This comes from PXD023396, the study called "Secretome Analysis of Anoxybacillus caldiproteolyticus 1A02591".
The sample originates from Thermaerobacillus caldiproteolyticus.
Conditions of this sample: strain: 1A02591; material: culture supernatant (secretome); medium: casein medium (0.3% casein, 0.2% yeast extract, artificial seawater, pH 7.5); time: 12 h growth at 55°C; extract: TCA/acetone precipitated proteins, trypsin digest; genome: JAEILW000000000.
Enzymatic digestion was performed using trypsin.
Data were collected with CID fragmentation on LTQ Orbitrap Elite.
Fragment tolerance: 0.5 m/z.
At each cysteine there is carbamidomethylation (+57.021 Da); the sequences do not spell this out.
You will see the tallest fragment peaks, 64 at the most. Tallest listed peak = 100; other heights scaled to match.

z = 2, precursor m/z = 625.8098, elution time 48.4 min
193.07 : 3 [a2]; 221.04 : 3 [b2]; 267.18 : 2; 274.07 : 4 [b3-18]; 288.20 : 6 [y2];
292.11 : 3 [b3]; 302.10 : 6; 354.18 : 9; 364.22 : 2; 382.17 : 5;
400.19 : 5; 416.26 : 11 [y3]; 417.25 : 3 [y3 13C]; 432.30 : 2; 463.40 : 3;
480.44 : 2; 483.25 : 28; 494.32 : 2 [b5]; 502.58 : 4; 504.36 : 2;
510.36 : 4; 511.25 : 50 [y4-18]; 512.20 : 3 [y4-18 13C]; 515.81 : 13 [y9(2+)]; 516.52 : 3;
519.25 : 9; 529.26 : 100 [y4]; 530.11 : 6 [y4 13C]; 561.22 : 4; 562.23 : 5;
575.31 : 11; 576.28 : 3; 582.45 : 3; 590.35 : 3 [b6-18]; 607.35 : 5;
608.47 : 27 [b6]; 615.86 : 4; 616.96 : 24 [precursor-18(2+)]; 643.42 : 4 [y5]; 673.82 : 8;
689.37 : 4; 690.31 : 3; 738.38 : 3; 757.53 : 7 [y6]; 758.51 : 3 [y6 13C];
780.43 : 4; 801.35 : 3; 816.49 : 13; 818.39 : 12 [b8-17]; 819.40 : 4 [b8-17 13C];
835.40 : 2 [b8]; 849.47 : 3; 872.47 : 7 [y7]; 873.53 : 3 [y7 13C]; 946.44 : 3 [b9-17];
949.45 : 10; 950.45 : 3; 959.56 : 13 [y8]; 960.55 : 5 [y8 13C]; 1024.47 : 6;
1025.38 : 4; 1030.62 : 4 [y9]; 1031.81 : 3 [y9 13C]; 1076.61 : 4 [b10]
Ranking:
  GYASDNNLQLR (near certain, 99%)
Mods: none; Formula: C52H83N17O19; Matched intensity: 64%; Bond coverage: 9 of 10; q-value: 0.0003; From protein: DNA polymerase III PolC-type (polC, A0A7W0BXV0); Position in protein: 1012-1022; Organism: Thermaerobacillus caldiproteolyticus